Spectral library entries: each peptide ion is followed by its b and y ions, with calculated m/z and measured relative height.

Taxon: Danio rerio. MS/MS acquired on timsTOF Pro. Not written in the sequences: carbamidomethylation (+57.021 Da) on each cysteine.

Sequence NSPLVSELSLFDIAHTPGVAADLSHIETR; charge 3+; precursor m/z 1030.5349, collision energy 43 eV
1396.235:29 = y26++
1339.693:12 = y25++
1302.658:12 = b12
1290.159:76 = y24++
1246.643:13 = y23++
1187.631:13 = b11
1182.121:47 = y22++
1125.579:56 = y21++
1112.569:41 = y10
1082.063:33 = y20++
1041.532:16 = y9
1025.521:67 = y19++
970.495:29 = y8
951.987:28 = y18++
927.478:37 = b9
894.474:41 = y17++
855.468:80 = y7
840.446:12 = b8
837.932:32 = y16++
812.422:48 = b15++
742.384:49 = y6
727.362:24 = b7
683.360:27 = y13++
606.323:31 = y11++
598.320:31 = b6
556.788:100 = y10++
511.287:13 = b5
412.219:57 = b4
299.135:45 = b3

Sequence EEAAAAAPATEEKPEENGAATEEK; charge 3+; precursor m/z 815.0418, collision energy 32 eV
1431.660:14 = y13
1174.522:4 = y11
1093.016:41 = y22++
1057.498:20 = y21++
1021.979:50 = y20++
1019.964:5 = b21++
986.461:68 = y19++
950.942:44 = y18++
915.424:100 = y17++
883.416:18 = b10
866.897:25 = y16++
831.379:4 = y15++
819.384:10 = y8
780.855:18 = y14++
716.334:23 = y13++
711.331:11 = b8
705.341:30 = y7
651.812:32 = y12++
614.278:26 = b7
587.765:30 = y11++
577.283:6 = y5
543.241:62 = b6
506.246:15 = y4
472.204:31 = b5
401.167:31 = b4
330.130:29 = b3
276.155:4 = y2
259.092:13 = b2

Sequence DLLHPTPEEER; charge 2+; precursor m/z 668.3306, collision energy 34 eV
1032.500:10 = b9
994.459:5 = y8
857.400:100 = y7
760.347:6 = y6
677.362:3 = b6
659.299:13 = y5
562.247:7 = y4
479.261:69 = b4
433.204:10 = y3
342.202:20 = b3
304.162:14 = y2
229.118:12 = b2

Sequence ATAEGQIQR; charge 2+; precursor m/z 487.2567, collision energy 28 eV
902.469:48 = y8
801.421:64 = y7
730.384:83 = y6
601.342:100 = y5
544.320:31 = y4
430.193:25 = b5
416.262:22 = y3
373.172:5 = b4
303.178:6 = y2

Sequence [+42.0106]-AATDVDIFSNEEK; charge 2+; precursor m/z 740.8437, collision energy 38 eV
1296.595:18 = y11
1205.532:18 = b11
1195.548:36 = y10
1080.521:10 = y9
981.452:35 = y8
875.415:7 = b8
866.425:19 = y7
753.341:100 = y6
728.346:30 = b7
615.262:9 = b6
606.273:76 = y5
519.241:18 = y4
500.235:26 = b5
405.198:32 = y3
401.167:78 = b4
286.140:43 = b3
276.155:31 = y2

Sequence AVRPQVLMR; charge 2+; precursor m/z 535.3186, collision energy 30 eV
895.518:62 = b8
764.478:99 = b7
743.423:58 = y6
651.394:100 = b6
552.325:72 = b5
518.312:31 = y4
419.243:34 = y3
327.214:77 = b3

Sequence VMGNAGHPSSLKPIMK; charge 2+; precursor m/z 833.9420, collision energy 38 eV
1520.771:1 = b15
1436.768:5 = y14
1389.731:5 = b14
1379.746:1 = y13
1276.647:3 = b13
1265.703:6 = y12
1194.666:10 = y11
1179.594:31 = b12
1137.645:8 = y10
1051.499:16 = b11
1000.586:97 = y9
938.415:9 = b10
903.533:8 = y8
851.383:8 = b9
816.501:9 = y7
764.351:7 = b8
729.469:7 = y6
667.298:100 = b7
616.385:23 = y5
530.239:8 = b6
488.290:99 = y4
473.218:17 = b5
402.181:12 = b4
391.237:8 = y3
288.138:5 = b3
278.153:28 = y2
231.116:2 = b2

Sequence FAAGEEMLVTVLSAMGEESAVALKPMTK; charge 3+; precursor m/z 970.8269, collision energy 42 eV
1491.755:7 = y14
1360.714:9 = y13
1348.682:9 = b13
1346.684:36 = y26++
1311.165:35 = y25++
1261.650:18 = b12
1218.133:21 = y23++
1174.650:9 = y11
1153.612:31 = y22++
1148.566:14 = b11
1088.092:36 = y21++
1049.497:35 = b10
1045.607:22 = y10
1031.550:66 = y20++
982.016:73 = y19++
958.575:34 = y9
948.450:27 = b9
931.492:62 = y18++
887.538:25 = y8
881.958:48 = y17++
849.381:28 = b8
825.415:43 = y16++
788.470:52 = y7
781.899:54 = y15++
746.381:30 = y14++
736.297:30 = b7
717.433:17 = y6
680.861:29 = y13++
652.350:37 = y12++
605.257:34 = b6
604.349:61 = y5
587.829:42 = y11++
523.307:34 = y10++
479.791:32 = y9++
476.254:100 = y4
476.214:43 = b5
444.273:47 = y8++
394.739:45 = y7++
379.201:24 = y3
347.171:38 = b4
290.150:41 = b3
248.160:52 = y2
219.113:30 = b2

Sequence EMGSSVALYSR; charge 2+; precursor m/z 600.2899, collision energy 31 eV
939.489:10 = y9
882.468:100 = y8
795.436:57 = y7
708.404:27 = y6
609.336:63 = y5
591.244:35 = b6
538.298:49 = y4
425.214:68 = y3
318.112:38 = b3

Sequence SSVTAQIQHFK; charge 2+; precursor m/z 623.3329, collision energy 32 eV
1099.553:7 = b10
1071.595:29 = y9
972.526:66 = y8
952.485:14 = b9
871.478:43 = y7
800.441:90 = y6
687.367:27 = b7
672.383:73 = y5
574.283:42 = b6
559.299:69 = y4
446.225:32 = b5
431.240:100 = y3
375.187:44 = b4
294.181:44 = y2

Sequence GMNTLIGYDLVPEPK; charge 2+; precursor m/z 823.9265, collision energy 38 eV
1243.693:9 = y11
1130.609:67 = y10
1017.525:46 = y9
960.504:20 = y8
797.440:51 = y7
687.349:19 = b7
682.413:23 = y6
630.328:64 = b6
569.329:33 = y5
517.244:37 = b5
470.261:74 = y4
404.160:100 = b4
373.208:45 = y3
303.112:49 = b3
244.166:35 = y2

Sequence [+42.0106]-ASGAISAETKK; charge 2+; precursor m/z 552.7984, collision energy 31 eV
991.542:26 = y10
958.484:17 = b10
904.510:39 = y9
847.488:23 = y8
776.451:43 = y7
663.367:100 = y6
576.335:40 = y5
529.262:27 = b6
505.298:23 = y4
442.230:46 = b5
376.255:19 = y3
329.146:15 = b4
258.108:23 = b3

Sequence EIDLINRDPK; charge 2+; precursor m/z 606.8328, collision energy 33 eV
970.532:39 = y8
969.500:100 = b8
855.505:27 = y7
742.421:62 = y6
629.337:48 = y5
584.329:28 = b5
515.294:18 = y4
471.245:73 = b4
359.193:43 = y3
358.161:58 = b3
244.166:75 = y2
243.134:49 = b2